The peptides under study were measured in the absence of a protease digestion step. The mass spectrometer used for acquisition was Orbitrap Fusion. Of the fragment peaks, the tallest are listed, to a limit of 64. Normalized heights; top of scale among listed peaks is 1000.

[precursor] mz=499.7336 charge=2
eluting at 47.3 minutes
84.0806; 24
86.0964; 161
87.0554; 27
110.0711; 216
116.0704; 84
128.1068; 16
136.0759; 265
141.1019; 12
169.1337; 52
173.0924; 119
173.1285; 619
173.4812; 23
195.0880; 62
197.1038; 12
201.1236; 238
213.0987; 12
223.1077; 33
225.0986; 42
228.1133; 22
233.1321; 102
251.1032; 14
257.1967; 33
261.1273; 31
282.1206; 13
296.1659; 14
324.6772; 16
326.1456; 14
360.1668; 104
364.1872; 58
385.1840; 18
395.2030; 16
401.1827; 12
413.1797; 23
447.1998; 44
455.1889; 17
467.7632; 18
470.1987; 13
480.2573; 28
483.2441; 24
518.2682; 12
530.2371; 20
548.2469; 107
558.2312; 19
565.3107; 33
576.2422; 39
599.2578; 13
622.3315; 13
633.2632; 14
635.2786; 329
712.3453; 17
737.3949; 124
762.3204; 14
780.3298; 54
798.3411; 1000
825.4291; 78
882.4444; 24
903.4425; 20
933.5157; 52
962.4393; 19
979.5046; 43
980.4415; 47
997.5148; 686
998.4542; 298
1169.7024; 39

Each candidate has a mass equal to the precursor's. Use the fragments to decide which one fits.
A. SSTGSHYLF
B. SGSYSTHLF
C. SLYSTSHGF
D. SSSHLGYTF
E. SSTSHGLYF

Option C.

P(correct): 0.99
Ion assignments:
y2 223.11
y3 360.17
y4 447.20
y5 548.25
y6 635.28
y7 798.34
b2 201.12
b3 364.19
y5-H2O 530.24
y7-H2O 780.33
a2 173.13
p 998.45
internal HG 195.09
internal SH-CO 197.10
internal SH 225.10
internal YS 251.10
internal SHG 282.12
internal TSH 326.15
internal STSH 413.18
Imm-L/I 86.10
Imm-H 110.07
Imm-Y 136.08